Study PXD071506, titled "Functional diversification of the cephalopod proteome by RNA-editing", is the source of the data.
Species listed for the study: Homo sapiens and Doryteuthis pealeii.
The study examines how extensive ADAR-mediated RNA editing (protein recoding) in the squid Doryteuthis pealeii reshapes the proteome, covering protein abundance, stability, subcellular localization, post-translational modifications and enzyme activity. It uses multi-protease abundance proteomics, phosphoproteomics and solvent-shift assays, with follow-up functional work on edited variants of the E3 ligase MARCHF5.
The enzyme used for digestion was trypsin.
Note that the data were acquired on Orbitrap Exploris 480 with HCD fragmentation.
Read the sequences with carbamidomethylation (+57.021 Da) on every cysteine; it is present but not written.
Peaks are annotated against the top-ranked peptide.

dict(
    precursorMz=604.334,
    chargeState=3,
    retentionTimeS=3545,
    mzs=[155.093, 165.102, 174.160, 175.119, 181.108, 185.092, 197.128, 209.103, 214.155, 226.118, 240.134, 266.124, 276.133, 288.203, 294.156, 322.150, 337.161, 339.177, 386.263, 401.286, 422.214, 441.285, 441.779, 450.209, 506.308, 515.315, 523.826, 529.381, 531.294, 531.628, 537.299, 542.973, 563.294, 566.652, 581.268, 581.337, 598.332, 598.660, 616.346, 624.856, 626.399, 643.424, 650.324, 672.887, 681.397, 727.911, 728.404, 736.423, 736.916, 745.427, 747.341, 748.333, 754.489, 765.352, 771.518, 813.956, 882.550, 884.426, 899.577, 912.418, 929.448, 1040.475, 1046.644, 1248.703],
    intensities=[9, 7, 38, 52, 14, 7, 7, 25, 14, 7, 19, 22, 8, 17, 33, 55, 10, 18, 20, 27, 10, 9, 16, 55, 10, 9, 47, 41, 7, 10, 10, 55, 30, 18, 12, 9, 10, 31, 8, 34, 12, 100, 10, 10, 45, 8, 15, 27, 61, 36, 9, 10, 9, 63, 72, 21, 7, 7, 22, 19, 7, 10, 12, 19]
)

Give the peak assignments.
ion	m/z
y1	175.12
y2	288.20
y3	401.29
y4	529.38
y5	643.42
y6	771.52
y6^2+	386.26
y7	899.58
y8	1046.64
y8^2+	523.83
y9^2+	581.34
y10	1248.70
y10^2+	624.86
y11^2+	681.40
y12^2+	745.43
y13^2+	813.96
y13^3+	542.97
y14^3+	566.65
b2	185.09
b3	322.15
b4	450.21
b5	563.29
b6	650.32
b7	765.35
b8	912.42
b9	1040.48
y5-NH3	626.40
y6-NH3	754.49
y7-NH3	882.55
y7-NH3^2+	441.78
y8-NH3^2+	515.32
y10-NH3^2+	616.35
y11-NH3^2+	672.89
y12-H2O^2+	736.42
y12-NH3^2+	736.92
b7-H2O	747.34
a3	294.16
a4	422.21
a8	884.43
prec-H2O^3+	598.33
prec-NH3^3+	598.66
int. AH-CO	181.11
int. AH	209.10
int. HQ	266.12
int. FQ	276.13
int. AHQ	337.16

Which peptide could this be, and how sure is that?
1) (ac)-AAHQLSDFQKNKILR - very high